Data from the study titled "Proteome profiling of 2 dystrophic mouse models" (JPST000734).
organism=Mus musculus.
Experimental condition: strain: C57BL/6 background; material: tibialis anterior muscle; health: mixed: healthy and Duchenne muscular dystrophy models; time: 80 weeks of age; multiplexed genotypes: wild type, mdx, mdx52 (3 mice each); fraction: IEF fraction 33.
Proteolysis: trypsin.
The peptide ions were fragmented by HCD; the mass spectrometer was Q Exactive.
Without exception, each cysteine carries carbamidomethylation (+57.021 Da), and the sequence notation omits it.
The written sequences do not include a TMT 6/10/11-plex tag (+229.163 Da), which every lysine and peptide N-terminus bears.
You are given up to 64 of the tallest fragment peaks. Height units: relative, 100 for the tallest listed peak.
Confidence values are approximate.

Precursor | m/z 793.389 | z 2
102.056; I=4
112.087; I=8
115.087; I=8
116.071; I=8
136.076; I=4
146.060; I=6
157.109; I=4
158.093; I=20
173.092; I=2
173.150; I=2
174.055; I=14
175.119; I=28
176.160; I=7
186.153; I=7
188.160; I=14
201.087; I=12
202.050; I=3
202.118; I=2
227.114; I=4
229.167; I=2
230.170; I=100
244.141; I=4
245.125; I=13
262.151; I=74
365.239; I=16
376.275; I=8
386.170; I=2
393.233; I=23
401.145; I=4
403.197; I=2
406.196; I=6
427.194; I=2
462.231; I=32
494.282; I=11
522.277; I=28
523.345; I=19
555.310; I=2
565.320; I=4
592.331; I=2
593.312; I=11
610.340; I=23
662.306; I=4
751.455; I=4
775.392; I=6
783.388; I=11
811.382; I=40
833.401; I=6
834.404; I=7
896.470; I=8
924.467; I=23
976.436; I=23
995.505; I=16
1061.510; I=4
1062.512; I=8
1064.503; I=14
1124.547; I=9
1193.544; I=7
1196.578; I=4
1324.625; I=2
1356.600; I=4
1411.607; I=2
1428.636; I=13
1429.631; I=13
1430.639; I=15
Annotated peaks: 102.056 [imm E], 112.087 [imm R-NH3], 136.076 [imm Y], 157.109 [y1-H2O], 158.093 [y1-NH3], 173.092 [int. EA-CO], 175.119 [y1], 201.087 [int. EA], 230.170 [tag ion], 244.141 [y2-H2O], 245.125 [y2-NH3], 262.151 [y2], 365.239 [a1], 393.233 [b1], 403.197 [int. AW[+31.9898]L], 462.231 [y4], 494.282 [a2], 522.277 [b2], 565.320 [a3], 593.312 [b3], 662.306 [y6], 775.392 [y7], 783.388 [a4], 811.382 [b4], 896.470 [a5], 924.467 [b5], 976.436 [y8-NH3], 995.505 [b6], 1064.503 [y9], 1124.547 [b7], 1193.544 [y10], 1324.625 [b9]
Peptide: YEAW[+31.9898]LAEAESR
Conf.: probable
Modifications: dioxidation on W4; Chemical formula: C67[13C]4H105N16[15N]O24; Calculated monoisotopic mass: 1584.7623 Da; Share of listed intensity explained: 71%; Cleavages seen: 9 of 10; Protein: Cdc42-interacting protein 4 (Trip10, Q8CJ53); Neutral mass: 1584.763 Da; Order not fixed by the main ion series: A8-E9